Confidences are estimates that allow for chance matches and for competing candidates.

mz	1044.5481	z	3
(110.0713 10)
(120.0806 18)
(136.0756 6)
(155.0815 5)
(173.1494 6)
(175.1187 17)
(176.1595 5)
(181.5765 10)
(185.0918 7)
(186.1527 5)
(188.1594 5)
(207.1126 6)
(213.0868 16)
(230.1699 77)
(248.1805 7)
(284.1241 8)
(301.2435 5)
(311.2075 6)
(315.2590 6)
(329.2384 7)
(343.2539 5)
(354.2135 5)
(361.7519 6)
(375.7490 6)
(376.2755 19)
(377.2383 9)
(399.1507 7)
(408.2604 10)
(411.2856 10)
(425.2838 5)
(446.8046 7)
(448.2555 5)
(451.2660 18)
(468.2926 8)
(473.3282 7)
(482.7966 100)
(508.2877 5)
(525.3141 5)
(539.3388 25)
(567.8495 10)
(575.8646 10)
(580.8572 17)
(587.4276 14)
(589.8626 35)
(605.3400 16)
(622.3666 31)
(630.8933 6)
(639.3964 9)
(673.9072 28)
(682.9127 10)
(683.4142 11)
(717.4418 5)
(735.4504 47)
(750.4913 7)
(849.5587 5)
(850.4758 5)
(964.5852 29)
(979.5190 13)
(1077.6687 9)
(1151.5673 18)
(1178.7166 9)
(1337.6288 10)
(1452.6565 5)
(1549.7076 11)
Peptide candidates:
#1 [TMT6plex]-K[TMT6plex]YVDLTVSFAPDADGDEDLPGPPVR [0.99]
Molecular formula: C135[13C]8H221N31[15N]2O45 | Monoisotopic mass: 3130.6228 Da | Precursor mass error: -0.1 ppm | Intensity explained: 79% | Bond coverage: 19 of 24 | Precursor neutral mass: 3130.622 Da | Order not shown by the fragments: F9-A10, A13-D14, G15-D16, P22-V24
Annotation: 482.80 b(4)++, 230.17 whole tag, 735.45 y(7), 589.86 b(6)++, 622.37 y(6), 964.59 b(4), 673.91 b(8)-H2O++, 539.34 b(5)++, 451.27 y(4)-NH3, 120.08 imm(F), 1151.57 y(11), 580.86 b(6)-H2O++, 175.12 y(1), 213.09 int(PD), 605.34 y(6)-NH3, 587.43 b(1), 979.52 y(9), 683.41 b(8)++ 13C, 1549.71 y(15), 1337.63 y(13), 682.91 b(8)++, 639.40 b(7)++, 1077.67 b(5), 1178.72 b(6), 468.29 y(4), 284.12 int(APD), 399.15 int(PDAD), 750.49 b(2), 185.09 int(PD-CO), 136.08 imm(Y), 375.75 b(2)++, 850.48 y(8), 525.31 y(5), 155.08 int(PG), 425.28 b(3)++, 849.56 b(3), 1452.66 y(14), 508.29 y(5)-NH3, 354.21 y(3)-NH3, 448.26 int(PGPPV)

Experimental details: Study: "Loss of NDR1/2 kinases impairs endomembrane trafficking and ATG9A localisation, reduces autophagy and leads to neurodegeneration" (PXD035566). Origin (species): Mus musculus. Conditions of this sample: strain: C57BL/6J background; material: hippocampus; time: postnatal day 20; extract: total proteome (phospho-enrichment flow-through), high-pH reversed-phase fraction; tmt mix: 5 control and 5 Ndr1/2 double knockout hippocampi; fraction: high-pH fraction 4. enzyme=trypsin. Fragmentation: HCD; instrument: Orbitrap Eclipse.